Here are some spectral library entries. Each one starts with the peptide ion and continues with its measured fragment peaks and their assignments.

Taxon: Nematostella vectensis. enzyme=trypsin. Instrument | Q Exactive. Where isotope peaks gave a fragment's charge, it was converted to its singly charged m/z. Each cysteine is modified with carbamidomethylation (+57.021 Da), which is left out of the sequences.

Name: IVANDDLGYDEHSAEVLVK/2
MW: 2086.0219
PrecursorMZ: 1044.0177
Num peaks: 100
147.113 11 y(1)
185.165 25 a(2)
186.088 4 internal-AN
213.160 23 b(2)
230.077 3 internal-ND
240.098 4
246.181 11 y(2)
284.196 7 b(3)
285.153 2 internal-VAN
300.128 2
301.112 4 internal-AND
345.104 4 internal-NDD
359.264 13 y(3)
369.139 11
386.165 2
396.185 2
398.237 2 b(4)
399.112 2
400.180 2 internal-VAND
413.211 3
416.141 11 internal-ANDD
458.185 3 internal-NDDL
458.332 10 y(4)
482.225 3
483.225 4
512.196 3
513.264 5 b(5)
515.208 3
524.243 3
529.221 3
583.266 2
587.375 4 y(5)
593.253 2
597.269 3
611.268 6 b(6)-NH3
628.291 10 b(6)
635.272 3
653.294 4
654.290 7
658.410 5 y(6)
724.343 3 b(7)-NH3
730.380 3 y(13)^2
745.443 11 y(7)
764.332 2
765.320 3
766.336 2
781.363 5 b(8)-NH3
782.353 3
799.387 3
864.882 5 b(16)^2
878.406 2
882.507 10 y(8)
889.327 4
894.444 3
895.436 8
902.422 5 y(16)^2
902.927 8 y(16)^2 isotope
903.411 2
913.474 4
928.918 4 y(17)-H2O^2
987.466 3 y(18)^2
988.392 7
1001.545 3
1008.512 2
1011.543 11 y(9)
1025.541 12
1027.527 4
1036.503 4
1101.481 8
1126.574 17 y(10)
1200.551 4
1201.538 3
1289.638 12 y(11)
1313.626 2
1342.570 4 b(12)
1346.661 44 y(12)
1417.541 3
1417.559 3
1429.615 3 b(13)
1445.562 3
1459.745 16 y(13)
1516.597 9
1574.746 6
1574.776 9 y(14)
1576.747 2
1611.657 2
1611.676 4 b(15)-H2O
1615.668 3
1629.696 24 b(15)
1689.783 5
1689.806 8 y(15)
1728.769 10 b(16)
1730.750 3
1803.813 5 y(16)
1823.914 7
1841.827 2
1841.860 3 b(17)
1874.874 47 y(17)
2069.010 18
2087.031 100 p
Confidence: secure, 99%

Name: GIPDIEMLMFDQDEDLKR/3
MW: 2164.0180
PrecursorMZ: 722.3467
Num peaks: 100
159.092 15
167.082 7
171.113 14 b(2)
175.119 36 y(1)
183.149 8
185.092 20
186.090 5
199.181 6
201.123 25
211.145 7
213.087 74
215.139 5
217.135 27
226.118 14
227.176 5
229.119 14
231.113 14
233.095 9
243.079 4
243.133 7
245.130 16
249.124 24
253.113 6
284.195 26
298.177 5
303.212 6 y(2)
326.170 45 internal-IPD
331.142 4
341.145 7
358.160 7 internal-DIE
360.157 18
374.175 16 internal-IEM
383.260 11
412.256 4
416.298 5 y(3)
427.221 5
443.224 5 y(7)-H2O^2
443.719 6 y(7)-NH3^2
444.219 6 y(7)-NH3^2 isotope
452.230 6 y(7)^2
455.214 30 internal-PDIE
489.203 6 internal-DIEM
509.742 7 y(8)^2
510.252 16
515.192 5
515.307 4
531.324 5 y(4)
556.352 6
575.275 4
580.309 16
583.274 24 y(9)^2
586.258 24 internal-PDIEM
600.242 5
617.315 4
640.287 5 y(10)-NH3^2
660.367 29 y(5)
665.836 11
666.321 27
666.644 15
692.343 4
699.336 28 internal-PDIEML
701.319 4
761.412 6
770.862 19 y(12)^2
772.370 8
775.395 18 y(6)
788.476 75
807.434 19
820.449 9
830.379 7
858.434 14
883.437 16
886.436 5 y(7)-NH3
891.483 8
891.937 21
903.446 16 y(7)
904.452 26
919.514 22
922.472 18
1005.510 14
1018.481 53 y(8)
1053.547 14
1069.532 32
1111.702 63
1148.542 5
1165.549 36 y(9)
1166.570 81
1166.585 98
1182.737 23
1217.690 6
1235.620 5
1296.593 100 y(10)
1409.676 52 y(11)
1443.758 77
1621.944 46
1669.755 49 y(13)
1783.849 21
1897.865 39 y(15)
1994.918 80 y(16)
1996.925 21
Confidence: secure, 99%

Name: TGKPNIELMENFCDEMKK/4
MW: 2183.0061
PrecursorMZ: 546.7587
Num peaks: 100
155.081 20
155.118 94
159.092 32
167.082 20
169.134 45
170.060 23
172.072 13
173.092 41
175.119 33
183.149 27
186.124 19
197.128 15
201.087 55
201.123 28
203.121 98
212.103 43
215.139 45
217.137 49
226.082 15
228.134 18
231.116 62
233.095 23
235.144 36
240.098 13
243.134 21
244.093 17
245.132 25
249.160 22
261.091 41
272.177 24
275.208 22 y(2)
287.170 14 b(3)
300.171 14
325.187 26 internal-PNI
356.164 19 internal-ELM-H2O
374.175 12 internal-ELM
375.133 18 internal-MEN
389.193 16
389.250 17
446.217 39
454.230 19 internal-PNIE
479.208 11 y(7)^2
481.241 28 b(5)-NH3
498.266 82 b(5)
515.277 11
518.329 13
535.290 16 y(4)
536.318 58
540.257 18
543.268 17
566.331 27
583.356 62 a(6)
605.328 18
611.351 72 b(6)
628.356 69
645.333 15
646.358 24
650.309 27
651.324 13
656.355 21
665.362 33
676.702 14
692.399 24
717.365 16
718.371 29
722.817 24 y(11)^2
736.344 17
740.393 77 b(7)
777.409 19
779.410 97
810.347 56 y(6)
811.445 15
811.936 45
812.454 26
815.434 49
831.454 16
832.389 48
853.475 21 b(8)
892.485 83
907.488 23
927.509 13
945.512 20
957.415 58 y(7)
1009.531 12
1054.436 26 y(8)-NH3
1071.460 100 y(8)
1075.522 45
1182.493 48 y(9)-H2O
1200.501 100 y(9)
1237.636 11
1271.736 11
1331.540 84 y(10)
1350.714 60
1520.825 76
1573.683 18
1586.814 40
1622.917 37
2163.140 47
2181.169 58
2277.210 56
Confidence: secure, 99%